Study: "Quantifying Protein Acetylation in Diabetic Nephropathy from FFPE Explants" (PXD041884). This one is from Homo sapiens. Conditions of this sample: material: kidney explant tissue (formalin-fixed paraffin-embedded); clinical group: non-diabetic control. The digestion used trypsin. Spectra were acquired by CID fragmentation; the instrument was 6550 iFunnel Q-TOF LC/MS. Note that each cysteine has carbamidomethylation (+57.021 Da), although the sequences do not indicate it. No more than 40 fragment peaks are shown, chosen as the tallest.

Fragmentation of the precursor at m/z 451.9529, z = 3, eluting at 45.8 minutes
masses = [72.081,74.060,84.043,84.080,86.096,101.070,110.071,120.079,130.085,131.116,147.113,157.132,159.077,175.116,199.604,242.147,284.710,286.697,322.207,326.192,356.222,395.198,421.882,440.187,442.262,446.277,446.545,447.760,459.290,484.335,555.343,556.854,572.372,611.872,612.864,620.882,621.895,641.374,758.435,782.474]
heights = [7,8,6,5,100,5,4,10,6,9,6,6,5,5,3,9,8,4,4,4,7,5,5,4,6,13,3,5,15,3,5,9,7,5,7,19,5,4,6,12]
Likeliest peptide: LQK[Methyl]VLDALQAIK, 0.85
Theoretical neutral mass: 1352.8391 Da; Precursor mass error: -1.7 ppm; Share of listed intensity explained: 73%; Backbone bonds with an ion: 7 of 11; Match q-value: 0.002; Taxon: Homo sapiens
Matched peaks: imm L/I at 86.096, y11++ at 620.882, y4+ at 459.290, parent-NH3+++ at 446.277, b7+ at 782.474, y10++ at 556.854, b2+ at 242.147, y1++ at 74.060, b6++ at 356.222, y5+ at 572.372, imm V at 72.081, imm Q-NH3 at 84.043, y4-NH3+ at 442.262, y7+ at 758.435, y1-NH3+ at 130.085, y1+ at 147.113, y11-H2O++ at 611.872, imm Q at 101.070, imm K-NH3 at 84.080, y5-NH3+ at 555.343, y5++ at 286.697, y6++ at 322.207